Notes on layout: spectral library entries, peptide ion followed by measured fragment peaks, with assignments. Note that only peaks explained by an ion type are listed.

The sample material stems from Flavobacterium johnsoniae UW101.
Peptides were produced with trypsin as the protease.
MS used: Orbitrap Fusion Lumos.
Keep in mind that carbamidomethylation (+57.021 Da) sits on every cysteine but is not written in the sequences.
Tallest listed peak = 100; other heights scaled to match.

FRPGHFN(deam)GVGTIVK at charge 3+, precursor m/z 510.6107
129.102 (44) [y1-H2O]
130.086 (31) [y1-NH3]
147.112 (61) [y1]
215.139 (6) [internal TI]
228.170 (10) [y2-H2O]
246.181 (27) [y2]
287.150 (44) [b2-NH3]
298.158 (68) [b5²⁺]
304.176 (35) [b2]
359.266 (7) [y3]
371.693 (14) [b6²⁺]
420.197 (8) [b7-H2O²⁺]
429.206 (48) [b7²⁺]
457.717 (21) [b8²⁺]
458.252 (15) [b4]
507.251 (33) [b9²⁺]
517.334 (27) [y5]
535.761 (24) [b10²⁺]
554.234 (9) [internal PGHFN(deam)]
567.315 (28) [a5]
577.280 (67) [b11-H2O²⁺]
577.781 (69) [b11-H2O²⁺ 13C]
586.285 (38) [b11²⁺]
595.309 (100) [b5]
616.400 (8) [y6]
673.423 (81) [y7]
742.377 (11) [b6]
788.447 (75) [y8]
857.402 (15) [b7]
914.425 (7) [b8]
935.513 (8) [y9]
1143.571 (7) [a11]
1153.549 (24) [b11-H2O]
1171.562 (10) [b11]
1284.647 (9) [b12]
Estimated confidence: 0.99